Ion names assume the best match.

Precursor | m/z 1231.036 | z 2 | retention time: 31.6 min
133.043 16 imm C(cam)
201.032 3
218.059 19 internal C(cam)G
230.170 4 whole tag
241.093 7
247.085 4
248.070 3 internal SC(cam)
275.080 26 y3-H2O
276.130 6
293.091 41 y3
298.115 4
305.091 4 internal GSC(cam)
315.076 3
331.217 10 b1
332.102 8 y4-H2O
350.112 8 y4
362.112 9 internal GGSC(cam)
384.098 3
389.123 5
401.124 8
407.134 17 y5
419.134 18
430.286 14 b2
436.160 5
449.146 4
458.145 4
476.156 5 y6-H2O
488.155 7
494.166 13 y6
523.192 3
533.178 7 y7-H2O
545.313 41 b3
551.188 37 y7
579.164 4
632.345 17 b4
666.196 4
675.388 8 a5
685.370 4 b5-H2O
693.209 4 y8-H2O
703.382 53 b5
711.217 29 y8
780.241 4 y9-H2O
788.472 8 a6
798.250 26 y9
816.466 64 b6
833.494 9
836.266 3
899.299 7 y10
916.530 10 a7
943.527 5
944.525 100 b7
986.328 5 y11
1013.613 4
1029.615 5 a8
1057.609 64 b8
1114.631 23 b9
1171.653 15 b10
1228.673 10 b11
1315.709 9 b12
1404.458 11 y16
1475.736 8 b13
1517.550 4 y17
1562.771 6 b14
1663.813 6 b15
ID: (tmt)-TVDSALQLGGGSC(cam)STSC(cam)GSGGC(cam)GG
Chance of being right: 99%
PTMs: a TMT 6/10/11-plex tag on the N-terminus, carbamidomethylation on C13, carbamidomethylation on C17 and carbamidomethylation on C22 | Intensity explained: 87% | Bond coverage: 21 of 23 | Protein's organism: Oceanidesulfovibrio marinus | Peptide ends: one end was not made by the enzyme | Order not shown by the fragments: C22-G24

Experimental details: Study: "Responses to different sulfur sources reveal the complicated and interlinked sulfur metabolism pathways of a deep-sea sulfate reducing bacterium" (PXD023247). Sample origin: Oceanidesulfovibrio marinus. Sample details: run type: fraction series; strain: CS1; material: cells. The protease here was trypsin. Spectra from Q Exactive Plus, fragmentation method HCD.